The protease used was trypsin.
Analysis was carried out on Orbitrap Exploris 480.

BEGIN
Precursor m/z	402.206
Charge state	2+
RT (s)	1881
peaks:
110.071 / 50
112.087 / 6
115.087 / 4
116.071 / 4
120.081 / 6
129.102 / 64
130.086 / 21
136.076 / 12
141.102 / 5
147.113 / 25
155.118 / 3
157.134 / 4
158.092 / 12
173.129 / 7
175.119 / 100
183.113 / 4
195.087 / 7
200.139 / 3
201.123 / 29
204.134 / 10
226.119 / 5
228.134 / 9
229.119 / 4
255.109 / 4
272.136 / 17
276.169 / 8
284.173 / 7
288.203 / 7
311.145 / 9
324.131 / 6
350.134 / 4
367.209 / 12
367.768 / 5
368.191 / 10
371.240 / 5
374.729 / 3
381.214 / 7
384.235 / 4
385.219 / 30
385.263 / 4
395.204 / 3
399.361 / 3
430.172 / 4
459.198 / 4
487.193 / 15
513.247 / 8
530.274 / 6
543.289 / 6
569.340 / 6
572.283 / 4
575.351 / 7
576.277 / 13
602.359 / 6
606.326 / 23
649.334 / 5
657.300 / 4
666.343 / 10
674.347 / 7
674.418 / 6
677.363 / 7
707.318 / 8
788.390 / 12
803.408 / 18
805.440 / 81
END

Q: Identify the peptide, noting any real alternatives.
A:
1. HGEYLGK | 0.99

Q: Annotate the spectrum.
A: 110.071 imm(H) | 129.102 y1-H2O | 130.086 y1-NH3 | 136.076 imm(Y) | 147.113 y1 | 195.087 b2 | 204.134 y2 | 324.131 b3 | 459.198 a4 | 487.193 b4 | 657.300 b6 | 666.343 y6 | 803.408 prec

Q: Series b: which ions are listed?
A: b2, b3, b4 and b6.